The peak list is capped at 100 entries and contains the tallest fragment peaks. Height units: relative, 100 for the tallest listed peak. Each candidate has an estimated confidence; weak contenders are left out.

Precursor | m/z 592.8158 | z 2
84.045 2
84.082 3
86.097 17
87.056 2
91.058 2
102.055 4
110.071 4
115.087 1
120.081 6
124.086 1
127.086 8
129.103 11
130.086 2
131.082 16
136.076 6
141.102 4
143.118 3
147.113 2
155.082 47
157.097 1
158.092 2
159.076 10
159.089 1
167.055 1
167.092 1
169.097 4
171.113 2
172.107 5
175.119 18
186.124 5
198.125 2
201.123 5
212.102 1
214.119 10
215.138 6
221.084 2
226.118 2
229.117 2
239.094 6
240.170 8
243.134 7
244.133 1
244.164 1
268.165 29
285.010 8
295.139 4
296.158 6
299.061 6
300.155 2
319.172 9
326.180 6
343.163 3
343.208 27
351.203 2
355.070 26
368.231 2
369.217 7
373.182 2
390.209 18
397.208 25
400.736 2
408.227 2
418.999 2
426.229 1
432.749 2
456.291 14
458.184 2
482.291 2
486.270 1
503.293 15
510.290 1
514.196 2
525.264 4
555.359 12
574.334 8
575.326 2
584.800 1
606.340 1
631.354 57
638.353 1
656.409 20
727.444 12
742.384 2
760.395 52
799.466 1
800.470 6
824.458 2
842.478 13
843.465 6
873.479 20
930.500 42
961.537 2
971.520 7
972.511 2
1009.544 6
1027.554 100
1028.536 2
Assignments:
  175.12 y1 +R
  343.21 y3 +PA
  456.29 y4 +I
  555.36 y5 +V
  656.41 y6 +T
  727.44 y7 +A
  842.48 y8 +D
  971.52 y9 +E
  486.27 y9++
  214.12 b3 +GGV
  343.16 b4 +E
  458.18 b5 +D
  158.09 y1-NH3
  326.18 y3-NH3
  824.46 y8-H2O
  87.06 a2
  186.12 a3
  84.05 immonium E-H2O
  86.10 immonium L/I
  102.06 immonium E
Best candidate: GGVEDATVIPAR (0.99)
PTMs: none; Precursor error: -2.2 ppm; Share of listed intensity explained: 21%; Bonds covered: 8 of 11; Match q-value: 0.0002; Observed mass: 1183.617 Da; Cleavage: one end was not made by the enzyme

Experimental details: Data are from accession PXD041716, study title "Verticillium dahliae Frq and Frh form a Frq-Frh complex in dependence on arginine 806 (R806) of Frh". Sample from Verticillium dahliae JR2. Sample conditions: strain: JR2; material: mycelium; medium: simulated xylem medium; time: 2 days; extract: GFP pull-down eluate. The peptides result from digestion with trypsin. The data come from Q Exactive HF. Charge deconvolution was applied to those fragments whose charge was readable.